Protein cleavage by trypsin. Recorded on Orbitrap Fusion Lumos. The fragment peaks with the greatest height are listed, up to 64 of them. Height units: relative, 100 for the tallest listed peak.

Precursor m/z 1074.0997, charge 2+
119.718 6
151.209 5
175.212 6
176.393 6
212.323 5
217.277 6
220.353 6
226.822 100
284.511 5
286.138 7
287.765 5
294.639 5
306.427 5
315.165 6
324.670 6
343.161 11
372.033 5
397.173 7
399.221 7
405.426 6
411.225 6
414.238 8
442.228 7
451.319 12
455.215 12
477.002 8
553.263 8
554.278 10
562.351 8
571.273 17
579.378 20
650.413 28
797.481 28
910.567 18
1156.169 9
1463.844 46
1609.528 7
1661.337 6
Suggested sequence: GDLGVEIPVEEVIFAQK[TMTpro], 99%
Calculated monoisotopic mass: 2146.1846 Da; Precursor error: +0.1 ppm; Explained intensity: 51%; Cleavages seen: 10 of 16; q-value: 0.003
Annotated peaks: 451.319 y1, 579.378 y2, 650.413 y3, 797.481 y4, 910.567 y5, 1463.844 y10, 286.138 b3, 343.161 b4, 442.228 b5, 571.273 b6, 562.351 y2-NH3, 553.263 b6-H2O, 315.165 a4, 399.221 int. LGVE, 455.215 int. PVEE, 554.278 int. PVEEV